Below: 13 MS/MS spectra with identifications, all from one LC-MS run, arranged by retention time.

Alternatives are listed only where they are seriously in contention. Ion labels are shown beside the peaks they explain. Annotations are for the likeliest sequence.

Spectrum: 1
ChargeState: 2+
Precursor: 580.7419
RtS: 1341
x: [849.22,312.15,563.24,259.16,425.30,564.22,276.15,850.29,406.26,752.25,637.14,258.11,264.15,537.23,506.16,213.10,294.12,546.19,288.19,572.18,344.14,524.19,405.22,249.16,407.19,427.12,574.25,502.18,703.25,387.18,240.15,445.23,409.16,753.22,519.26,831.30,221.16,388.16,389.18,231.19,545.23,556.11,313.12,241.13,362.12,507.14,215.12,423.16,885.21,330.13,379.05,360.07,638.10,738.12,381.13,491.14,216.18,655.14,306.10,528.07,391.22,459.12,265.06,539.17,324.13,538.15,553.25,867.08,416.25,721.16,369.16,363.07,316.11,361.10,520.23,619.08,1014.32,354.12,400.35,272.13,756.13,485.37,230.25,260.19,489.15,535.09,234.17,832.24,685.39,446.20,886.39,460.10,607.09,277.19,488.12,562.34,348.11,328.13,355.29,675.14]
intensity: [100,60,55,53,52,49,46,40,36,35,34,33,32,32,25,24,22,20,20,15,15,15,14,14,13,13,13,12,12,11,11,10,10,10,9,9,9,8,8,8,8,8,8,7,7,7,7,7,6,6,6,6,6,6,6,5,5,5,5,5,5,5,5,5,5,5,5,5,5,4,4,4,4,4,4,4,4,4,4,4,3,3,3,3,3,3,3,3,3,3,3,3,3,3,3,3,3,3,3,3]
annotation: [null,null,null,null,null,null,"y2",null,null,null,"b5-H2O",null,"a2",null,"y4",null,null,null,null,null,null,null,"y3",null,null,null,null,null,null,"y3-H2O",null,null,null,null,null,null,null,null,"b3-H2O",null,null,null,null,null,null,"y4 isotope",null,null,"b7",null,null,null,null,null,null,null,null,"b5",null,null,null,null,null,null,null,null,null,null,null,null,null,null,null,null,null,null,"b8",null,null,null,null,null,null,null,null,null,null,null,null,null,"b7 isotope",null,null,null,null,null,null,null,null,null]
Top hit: YQDM[+15.9949]TTEEK
Est. probability: 95%
Modified residues: oxidation on M4; Formula: C47H73N11O21S; Intensity explained: 15%; Cleavages seen: 4 of 8; Observed mass: 1159.469 Da

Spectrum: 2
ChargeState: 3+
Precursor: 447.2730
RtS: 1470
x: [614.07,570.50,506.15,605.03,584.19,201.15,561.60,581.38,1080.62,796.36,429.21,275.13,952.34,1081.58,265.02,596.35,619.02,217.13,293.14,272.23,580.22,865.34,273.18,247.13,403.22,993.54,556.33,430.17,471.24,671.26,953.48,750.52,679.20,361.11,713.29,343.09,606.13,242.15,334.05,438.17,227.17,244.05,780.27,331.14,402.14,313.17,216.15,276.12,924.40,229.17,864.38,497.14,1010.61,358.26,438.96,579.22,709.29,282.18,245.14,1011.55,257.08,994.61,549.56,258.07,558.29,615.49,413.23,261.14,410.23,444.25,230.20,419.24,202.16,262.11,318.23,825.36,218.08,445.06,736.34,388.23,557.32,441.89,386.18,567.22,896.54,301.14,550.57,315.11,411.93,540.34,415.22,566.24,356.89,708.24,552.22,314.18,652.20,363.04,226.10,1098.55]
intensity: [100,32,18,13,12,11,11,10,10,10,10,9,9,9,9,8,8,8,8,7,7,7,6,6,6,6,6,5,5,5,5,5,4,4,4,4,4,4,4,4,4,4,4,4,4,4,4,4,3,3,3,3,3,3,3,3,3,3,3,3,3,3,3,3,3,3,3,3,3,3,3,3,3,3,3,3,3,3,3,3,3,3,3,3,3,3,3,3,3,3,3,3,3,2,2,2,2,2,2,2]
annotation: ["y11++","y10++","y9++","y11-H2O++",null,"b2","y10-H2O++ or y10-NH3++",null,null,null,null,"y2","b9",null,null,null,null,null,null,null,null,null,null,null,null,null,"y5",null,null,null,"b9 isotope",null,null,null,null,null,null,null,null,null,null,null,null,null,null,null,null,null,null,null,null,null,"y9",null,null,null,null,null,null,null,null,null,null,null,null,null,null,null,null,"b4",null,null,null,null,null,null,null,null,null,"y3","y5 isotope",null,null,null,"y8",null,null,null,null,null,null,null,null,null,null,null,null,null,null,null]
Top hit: LSENALRPALKK
Est. probability: 99%
Modified residues: none; Formula: C59H106N18O17; Intensity explained: 39%; Cleavages seen: 7 of 11; Observed mass: 1338.797 Da

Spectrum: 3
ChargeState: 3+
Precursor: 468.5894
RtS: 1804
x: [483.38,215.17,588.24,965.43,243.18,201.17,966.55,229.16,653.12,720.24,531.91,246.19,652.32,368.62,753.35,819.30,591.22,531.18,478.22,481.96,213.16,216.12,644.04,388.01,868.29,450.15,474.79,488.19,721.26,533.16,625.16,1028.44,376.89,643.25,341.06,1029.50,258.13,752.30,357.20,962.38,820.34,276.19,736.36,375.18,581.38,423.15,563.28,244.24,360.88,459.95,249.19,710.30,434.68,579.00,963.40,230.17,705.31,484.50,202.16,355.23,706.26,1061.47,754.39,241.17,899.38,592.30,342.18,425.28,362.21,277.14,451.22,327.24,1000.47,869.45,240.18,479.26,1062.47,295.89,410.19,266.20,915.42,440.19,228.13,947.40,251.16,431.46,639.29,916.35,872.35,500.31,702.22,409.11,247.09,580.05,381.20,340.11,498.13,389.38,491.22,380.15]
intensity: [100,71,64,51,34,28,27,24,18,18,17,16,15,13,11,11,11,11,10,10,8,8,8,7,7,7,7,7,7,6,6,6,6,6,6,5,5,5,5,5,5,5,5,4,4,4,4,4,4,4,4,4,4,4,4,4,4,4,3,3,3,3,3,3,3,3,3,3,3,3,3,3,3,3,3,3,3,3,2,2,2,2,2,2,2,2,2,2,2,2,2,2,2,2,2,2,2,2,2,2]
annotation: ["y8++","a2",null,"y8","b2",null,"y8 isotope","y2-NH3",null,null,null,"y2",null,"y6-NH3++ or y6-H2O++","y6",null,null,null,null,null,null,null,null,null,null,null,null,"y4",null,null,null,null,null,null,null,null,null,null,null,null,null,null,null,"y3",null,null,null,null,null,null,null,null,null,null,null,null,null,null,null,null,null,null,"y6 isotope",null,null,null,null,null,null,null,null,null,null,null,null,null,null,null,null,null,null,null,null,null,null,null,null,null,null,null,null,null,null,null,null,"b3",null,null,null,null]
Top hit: LEPVPDQHIEVK
Est. probability: 99%
Modified residues: none; Formula: C63H102N16O20; Intensity explained: 42%; Cleavages seen: 7 of 11; Observed mass: 1402.746 Da

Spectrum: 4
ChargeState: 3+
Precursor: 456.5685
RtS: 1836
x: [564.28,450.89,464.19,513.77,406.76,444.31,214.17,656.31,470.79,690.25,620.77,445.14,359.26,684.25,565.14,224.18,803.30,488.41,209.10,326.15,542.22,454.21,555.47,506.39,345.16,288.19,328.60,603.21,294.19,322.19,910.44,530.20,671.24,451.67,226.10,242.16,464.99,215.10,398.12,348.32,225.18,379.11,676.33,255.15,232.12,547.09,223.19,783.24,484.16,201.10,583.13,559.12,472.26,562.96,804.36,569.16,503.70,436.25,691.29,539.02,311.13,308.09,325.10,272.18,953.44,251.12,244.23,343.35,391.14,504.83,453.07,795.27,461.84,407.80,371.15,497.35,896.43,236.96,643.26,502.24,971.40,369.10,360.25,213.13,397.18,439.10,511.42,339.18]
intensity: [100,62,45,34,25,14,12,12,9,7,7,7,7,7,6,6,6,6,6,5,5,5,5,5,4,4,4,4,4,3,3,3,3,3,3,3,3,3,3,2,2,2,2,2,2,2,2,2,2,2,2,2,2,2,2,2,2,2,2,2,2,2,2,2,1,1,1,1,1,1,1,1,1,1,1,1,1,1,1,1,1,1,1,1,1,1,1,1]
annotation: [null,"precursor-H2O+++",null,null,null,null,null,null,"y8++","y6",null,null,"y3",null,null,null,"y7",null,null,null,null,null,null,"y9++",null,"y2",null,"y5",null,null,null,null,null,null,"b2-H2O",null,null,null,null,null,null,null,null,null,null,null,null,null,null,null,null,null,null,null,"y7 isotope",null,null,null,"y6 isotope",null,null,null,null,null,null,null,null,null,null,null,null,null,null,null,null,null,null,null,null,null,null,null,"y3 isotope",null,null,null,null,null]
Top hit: ENIAHISDEALR
Est. probability: 99%
Modified residues: none; Formula: C57H94N18O21; Intensity explained: 21%; Cleavages seen: 7 of 11; Observed mass: 1366.684 Da

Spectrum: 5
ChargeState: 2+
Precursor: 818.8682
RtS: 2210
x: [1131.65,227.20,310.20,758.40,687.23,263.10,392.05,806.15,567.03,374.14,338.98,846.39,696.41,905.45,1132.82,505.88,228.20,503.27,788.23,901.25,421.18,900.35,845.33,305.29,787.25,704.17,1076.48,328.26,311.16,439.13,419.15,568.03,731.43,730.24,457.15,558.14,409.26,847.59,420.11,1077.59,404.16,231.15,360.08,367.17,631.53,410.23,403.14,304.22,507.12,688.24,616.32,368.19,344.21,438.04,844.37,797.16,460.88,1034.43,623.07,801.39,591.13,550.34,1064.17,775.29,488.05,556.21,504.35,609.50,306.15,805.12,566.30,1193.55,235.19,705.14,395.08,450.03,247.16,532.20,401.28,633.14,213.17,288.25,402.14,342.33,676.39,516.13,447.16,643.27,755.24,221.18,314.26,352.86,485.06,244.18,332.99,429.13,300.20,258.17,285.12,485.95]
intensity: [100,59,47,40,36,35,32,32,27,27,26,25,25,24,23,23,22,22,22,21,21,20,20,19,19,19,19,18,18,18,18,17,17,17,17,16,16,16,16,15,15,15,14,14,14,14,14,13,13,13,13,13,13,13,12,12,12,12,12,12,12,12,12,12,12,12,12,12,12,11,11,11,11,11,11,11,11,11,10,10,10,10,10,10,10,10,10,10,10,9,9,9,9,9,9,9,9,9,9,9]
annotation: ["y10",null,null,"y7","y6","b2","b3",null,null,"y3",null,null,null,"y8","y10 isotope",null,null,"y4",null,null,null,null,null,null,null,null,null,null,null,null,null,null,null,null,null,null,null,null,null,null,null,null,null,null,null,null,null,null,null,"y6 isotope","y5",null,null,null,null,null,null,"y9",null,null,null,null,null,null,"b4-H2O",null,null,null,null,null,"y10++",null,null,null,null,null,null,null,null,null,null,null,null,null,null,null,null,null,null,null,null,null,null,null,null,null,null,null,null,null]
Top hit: M[+15.9949]DENPEFAAIEQAR
Est. probability: 99%
Modified residues: oxidation on M1; Formula: C68H105N19O26S; Intensity explained: 23%; Cleavages seen: 10 of 13; Observed mass: 1635.722 Da

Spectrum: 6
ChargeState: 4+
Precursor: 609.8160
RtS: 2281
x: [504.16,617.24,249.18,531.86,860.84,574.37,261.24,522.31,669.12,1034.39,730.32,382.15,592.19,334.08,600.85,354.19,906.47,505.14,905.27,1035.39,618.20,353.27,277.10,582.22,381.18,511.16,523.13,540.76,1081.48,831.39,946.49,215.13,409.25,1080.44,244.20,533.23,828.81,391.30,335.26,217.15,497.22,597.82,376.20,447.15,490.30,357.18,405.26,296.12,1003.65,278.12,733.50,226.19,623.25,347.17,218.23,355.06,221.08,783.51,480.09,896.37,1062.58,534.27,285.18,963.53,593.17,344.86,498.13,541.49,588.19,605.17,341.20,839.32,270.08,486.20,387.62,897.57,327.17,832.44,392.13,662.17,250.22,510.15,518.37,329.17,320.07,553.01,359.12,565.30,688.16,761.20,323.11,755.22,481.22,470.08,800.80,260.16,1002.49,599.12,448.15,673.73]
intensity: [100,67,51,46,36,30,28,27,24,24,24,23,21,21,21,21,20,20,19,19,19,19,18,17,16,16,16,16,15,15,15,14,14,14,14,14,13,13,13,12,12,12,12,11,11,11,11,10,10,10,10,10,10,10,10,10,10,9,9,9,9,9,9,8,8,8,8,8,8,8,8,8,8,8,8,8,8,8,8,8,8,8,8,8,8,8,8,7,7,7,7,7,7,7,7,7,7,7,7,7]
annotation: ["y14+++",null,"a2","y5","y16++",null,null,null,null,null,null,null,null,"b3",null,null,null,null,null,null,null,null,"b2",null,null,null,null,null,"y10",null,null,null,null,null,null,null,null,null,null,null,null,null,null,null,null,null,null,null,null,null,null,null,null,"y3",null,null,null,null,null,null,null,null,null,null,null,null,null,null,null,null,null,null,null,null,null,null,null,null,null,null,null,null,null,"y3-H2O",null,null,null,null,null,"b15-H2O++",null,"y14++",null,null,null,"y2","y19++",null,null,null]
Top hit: LYGVIGNPIGHSM[+15.9949]SPDIHNASLK
Est. probability: 99%
Modified residues: oxidation on M13; Formula: C107H170N30O33S; Intensity explained: 23%; Cleavages seen: 9 of 22; Observed mass: 2435.235 Da

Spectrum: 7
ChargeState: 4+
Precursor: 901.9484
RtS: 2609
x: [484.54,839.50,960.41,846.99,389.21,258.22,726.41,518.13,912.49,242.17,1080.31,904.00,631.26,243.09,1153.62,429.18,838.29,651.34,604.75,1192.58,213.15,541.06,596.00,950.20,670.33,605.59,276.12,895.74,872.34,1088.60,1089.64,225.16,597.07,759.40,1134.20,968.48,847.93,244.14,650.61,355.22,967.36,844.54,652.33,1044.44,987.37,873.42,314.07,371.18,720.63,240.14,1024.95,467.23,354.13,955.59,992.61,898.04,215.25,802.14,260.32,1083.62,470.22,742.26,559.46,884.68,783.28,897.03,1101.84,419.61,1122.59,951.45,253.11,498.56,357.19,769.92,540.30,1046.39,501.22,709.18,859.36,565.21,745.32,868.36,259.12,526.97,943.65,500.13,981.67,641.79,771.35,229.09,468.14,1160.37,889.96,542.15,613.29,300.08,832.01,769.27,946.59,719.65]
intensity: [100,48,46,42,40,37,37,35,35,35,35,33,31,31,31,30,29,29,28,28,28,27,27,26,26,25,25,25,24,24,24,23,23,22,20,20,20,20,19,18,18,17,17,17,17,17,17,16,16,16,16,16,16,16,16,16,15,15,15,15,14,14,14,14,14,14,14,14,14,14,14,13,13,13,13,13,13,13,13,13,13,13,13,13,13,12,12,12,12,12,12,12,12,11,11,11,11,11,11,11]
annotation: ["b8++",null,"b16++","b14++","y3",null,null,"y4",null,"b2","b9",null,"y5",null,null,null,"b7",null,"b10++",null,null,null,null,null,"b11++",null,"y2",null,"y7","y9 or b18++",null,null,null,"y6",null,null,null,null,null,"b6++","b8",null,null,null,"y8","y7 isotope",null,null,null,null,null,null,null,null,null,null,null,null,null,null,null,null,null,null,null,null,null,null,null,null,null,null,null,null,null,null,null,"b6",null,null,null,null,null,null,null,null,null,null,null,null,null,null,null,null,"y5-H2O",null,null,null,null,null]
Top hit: KLNESHEELQMTHDLLKEEPDTDLQLELEK
Est. probability: 99%
Modified residues: none; Formula: C154H250N40O57S; Intensity explained: 31%; Cleavages seen: 16 of 29; Observed mass: 3603.764 Da

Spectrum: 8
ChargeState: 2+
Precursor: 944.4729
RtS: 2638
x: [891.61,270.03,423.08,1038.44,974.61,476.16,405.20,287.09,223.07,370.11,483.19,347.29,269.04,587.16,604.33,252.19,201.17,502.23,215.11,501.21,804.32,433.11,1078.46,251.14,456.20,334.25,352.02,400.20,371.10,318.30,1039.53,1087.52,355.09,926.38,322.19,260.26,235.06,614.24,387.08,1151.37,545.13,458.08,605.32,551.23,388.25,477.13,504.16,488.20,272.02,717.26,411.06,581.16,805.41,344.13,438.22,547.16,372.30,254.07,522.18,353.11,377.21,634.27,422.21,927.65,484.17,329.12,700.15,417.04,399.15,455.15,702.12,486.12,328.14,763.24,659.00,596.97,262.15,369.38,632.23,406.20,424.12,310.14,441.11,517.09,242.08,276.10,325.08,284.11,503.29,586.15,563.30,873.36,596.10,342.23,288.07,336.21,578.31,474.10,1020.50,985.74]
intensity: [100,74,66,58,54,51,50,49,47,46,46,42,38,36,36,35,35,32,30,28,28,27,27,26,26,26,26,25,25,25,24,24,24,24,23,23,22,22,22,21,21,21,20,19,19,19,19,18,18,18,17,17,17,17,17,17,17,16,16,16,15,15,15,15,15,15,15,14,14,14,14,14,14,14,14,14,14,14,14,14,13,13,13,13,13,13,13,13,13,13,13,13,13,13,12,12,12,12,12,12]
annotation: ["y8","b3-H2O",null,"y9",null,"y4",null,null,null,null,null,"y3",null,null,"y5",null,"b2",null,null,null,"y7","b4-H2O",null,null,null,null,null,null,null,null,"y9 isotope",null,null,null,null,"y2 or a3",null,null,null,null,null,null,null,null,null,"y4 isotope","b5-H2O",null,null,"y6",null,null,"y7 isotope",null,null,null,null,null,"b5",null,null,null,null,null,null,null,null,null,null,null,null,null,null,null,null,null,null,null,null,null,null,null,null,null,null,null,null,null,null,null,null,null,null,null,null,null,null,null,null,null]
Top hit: VTSYATNLM[+15.9949]SSLQESLK
Est. probability: 99%
Modified residues: oxidation on M9; Formula: C80H134N20O30S; Intensity explained: 25%; Cleavages seen: 9 of 16; Observed mass: 1886.931 Da

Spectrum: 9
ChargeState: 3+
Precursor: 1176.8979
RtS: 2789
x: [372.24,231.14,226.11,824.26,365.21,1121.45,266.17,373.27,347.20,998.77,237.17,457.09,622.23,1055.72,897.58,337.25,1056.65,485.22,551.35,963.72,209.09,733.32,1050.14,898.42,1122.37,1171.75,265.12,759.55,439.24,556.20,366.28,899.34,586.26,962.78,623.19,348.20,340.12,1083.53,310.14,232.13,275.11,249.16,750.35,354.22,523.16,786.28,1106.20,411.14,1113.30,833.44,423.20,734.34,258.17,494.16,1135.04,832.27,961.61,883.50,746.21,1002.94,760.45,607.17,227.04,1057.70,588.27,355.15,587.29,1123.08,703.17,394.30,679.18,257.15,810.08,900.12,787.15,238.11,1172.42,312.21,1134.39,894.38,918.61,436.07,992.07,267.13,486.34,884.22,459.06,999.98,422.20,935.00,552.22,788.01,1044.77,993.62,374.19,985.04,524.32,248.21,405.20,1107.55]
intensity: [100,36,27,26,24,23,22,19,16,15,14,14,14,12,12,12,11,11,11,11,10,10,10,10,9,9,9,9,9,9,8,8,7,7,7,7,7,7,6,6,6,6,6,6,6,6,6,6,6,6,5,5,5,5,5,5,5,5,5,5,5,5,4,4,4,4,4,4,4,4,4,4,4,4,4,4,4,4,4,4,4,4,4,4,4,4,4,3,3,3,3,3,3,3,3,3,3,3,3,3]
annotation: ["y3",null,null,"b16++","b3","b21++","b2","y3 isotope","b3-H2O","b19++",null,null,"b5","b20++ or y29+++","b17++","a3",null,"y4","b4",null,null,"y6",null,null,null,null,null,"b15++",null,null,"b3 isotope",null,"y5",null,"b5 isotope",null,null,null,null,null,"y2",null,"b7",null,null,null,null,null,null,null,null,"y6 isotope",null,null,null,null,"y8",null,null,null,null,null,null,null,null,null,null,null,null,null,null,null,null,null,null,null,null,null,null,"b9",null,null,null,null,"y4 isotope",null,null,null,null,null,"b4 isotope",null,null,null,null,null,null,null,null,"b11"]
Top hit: KHVWAGAGSVNESGHEFMANMPTEEVFTLPQK
Est. probability: 99%
Modified residues: none; Formula: C156H234N42O48S2; Intensity explained: 46%; Cleavages seen: 18 of 31; Observed mass: 3527.672 Da

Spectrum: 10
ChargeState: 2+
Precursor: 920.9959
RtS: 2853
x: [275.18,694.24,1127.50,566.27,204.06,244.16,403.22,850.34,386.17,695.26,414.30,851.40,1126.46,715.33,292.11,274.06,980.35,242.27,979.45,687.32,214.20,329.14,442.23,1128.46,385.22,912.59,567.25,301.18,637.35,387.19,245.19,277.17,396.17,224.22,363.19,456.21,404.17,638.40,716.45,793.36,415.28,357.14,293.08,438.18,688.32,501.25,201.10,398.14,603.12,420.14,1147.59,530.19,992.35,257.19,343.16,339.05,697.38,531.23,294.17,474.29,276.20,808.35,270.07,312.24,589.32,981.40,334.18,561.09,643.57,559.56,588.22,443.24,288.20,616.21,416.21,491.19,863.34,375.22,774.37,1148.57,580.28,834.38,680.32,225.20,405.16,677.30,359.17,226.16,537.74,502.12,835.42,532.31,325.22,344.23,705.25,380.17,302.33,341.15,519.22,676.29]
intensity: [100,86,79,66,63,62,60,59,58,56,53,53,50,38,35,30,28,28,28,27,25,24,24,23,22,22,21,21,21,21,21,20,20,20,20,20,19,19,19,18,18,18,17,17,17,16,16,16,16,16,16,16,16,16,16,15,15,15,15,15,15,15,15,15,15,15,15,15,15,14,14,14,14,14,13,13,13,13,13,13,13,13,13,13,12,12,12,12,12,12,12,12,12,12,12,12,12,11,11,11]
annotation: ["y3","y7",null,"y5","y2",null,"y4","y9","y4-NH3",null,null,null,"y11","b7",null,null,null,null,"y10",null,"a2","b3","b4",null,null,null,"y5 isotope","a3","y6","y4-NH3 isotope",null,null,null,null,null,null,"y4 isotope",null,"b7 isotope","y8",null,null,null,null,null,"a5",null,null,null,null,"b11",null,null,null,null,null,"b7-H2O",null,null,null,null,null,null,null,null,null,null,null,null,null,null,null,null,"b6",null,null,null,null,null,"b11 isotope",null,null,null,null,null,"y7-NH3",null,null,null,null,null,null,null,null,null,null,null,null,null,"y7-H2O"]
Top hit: KISLSSVFEGVGAYQAGK
Est. probability: 99%
Modified residues: none; Formula: C83H133N21O26; Intensity explained: 40%; Cleavages seen: 13 of 17; Observed mass: 1839.977 Da

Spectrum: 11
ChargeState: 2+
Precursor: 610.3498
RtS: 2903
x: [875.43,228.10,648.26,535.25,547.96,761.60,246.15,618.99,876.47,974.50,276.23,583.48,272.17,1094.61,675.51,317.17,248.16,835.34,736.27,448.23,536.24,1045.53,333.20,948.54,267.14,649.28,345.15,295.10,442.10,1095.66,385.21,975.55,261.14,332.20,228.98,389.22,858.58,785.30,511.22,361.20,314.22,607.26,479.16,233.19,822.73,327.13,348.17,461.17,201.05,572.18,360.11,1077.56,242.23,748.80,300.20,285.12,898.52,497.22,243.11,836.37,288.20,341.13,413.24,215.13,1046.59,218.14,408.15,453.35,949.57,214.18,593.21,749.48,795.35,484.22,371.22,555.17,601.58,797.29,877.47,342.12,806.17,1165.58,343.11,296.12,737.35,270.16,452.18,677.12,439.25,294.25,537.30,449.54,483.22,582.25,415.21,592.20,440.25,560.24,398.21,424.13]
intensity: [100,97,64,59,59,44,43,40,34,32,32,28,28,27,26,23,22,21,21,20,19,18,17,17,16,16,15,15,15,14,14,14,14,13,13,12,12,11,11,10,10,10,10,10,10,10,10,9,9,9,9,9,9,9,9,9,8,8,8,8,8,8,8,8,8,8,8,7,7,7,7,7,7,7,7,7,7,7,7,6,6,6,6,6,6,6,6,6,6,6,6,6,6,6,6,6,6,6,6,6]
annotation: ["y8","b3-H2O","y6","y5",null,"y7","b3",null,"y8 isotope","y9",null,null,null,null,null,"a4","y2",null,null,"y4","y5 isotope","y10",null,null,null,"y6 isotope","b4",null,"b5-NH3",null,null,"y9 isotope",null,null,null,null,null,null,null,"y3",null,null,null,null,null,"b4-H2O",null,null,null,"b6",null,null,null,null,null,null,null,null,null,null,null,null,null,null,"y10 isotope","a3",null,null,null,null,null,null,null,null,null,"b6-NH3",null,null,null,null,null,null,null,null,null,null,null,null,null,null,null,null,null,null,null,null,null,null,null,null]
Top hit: SSAVNLLSSLTK
Est. probability: 99%
Modified residues: none; Formula: C52H94N14O19; Intensity explained: 44%; Cleavages seen: 9 of 11; Observed mass: 1218.685 Da

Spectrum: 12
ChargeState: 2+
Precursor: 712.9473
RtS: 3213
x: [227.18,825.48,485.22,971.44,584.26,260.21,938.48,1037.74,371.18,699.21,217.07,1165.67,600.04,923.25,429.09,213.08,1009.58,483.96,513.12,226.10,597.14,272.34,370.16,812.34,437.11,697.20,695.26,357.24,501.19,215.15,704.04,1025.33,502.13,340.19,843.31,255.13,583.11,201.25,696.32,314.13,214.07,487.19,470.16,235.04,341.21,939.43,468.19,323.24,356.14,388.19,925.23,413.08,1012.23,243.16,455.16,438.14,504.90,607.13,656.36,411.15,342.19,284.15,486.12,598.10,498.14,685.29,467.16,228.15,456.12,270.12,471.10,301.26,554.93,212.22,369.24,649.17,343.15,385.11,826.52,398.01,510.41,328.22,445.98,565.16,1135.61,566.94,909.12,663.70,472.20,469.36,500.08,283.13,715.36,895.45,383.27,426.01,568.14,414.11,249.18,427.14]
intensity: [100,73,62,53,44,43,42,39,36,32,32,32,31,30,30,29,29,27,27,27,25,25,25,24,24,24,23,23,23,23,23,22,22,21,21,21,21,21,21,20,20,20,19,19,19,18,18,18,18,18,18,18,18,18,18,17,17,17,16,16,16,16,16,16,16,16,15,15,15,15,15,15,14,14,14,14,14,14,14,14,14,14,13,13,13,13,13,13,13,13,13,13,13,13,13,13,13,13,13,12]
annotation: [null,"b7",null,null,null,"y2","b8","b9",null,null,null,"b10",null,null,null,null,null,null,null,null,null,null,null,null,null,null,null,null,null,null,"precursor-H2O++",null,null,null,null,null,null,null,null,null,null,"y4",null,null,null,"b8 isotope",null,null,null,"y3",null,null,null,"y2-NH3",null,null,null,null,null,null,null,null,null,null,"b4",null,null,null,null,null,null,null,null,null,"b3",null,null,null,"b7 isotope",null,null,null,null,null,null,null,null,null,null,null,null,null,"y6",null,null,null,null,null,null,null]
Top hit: RVLEVLDLVQLK
Est. probability: 99%
Modified residues: none; Formula: C65H117N17O18; Intensity explained: 17%; Cleavages seen: 7 of 11; Observed mass: 1423.880 Da

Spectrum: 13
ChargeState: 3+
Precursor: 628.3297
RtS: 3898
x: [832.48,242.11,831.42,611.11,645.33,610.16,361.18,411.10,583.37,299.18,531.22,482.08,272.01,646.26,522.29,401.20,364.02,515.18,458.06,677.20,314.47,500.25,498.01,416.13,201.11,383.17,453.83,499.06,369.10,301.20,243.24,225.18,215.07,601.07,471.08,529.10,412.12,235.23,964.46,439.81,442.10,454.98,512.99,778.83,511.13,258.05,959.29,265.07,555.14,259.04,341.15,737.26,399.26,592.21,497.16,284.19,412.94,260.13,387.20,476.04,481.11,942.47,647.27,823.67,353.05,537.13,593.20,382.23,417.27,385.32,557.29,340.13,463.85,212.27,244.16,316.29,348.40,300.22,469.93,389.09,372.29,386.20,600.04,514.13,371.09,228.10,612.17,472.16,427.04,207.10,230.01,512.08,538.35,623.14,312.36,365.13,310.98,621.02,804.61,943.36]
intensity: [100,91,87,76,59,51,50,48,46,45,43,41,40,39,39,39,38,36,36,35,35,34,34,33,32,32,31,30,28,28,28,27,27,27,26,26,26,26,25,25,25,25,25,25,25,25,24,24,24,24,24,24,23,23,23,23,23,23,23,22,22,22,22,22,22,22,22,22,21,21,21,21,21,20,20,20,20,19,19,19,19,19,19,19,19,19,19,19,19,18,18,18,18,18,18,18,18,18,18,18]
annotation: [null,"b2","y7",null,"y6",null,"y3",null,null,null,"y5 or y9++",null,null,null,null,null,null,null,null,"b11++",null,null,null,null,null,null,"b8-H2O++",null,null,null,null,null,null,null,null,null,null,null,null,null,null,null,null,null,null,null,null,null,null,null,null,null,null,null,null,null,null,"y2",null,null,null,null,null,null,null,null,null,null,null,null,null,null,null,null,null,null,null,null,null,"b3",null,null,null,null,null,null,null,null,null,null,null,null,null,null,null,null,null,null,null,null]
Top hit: LQFSFEATQWNGLTIK
Est. probability: 99%
Modified residues: none; Formula: C88H131N21O25; Intensity explained: 15%; Cleavages seen: 7 of 15; Observed mass: 1881.967 Da

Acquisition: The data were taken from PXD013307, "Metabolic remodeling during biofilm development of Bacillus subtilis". The biological source of the sample is Bacillus subtilis subsp. subtilis NCIB 3610 = ATCC 6051 = DSM 10. Sample details: strain: NCIB 3610; material: pellicle biofilm cells; time: 32 h. enzyme=trypsin. Peptide fragmentation: HCD. Low-resolution MS/MS; allow 0.5 m/z on fragment masses.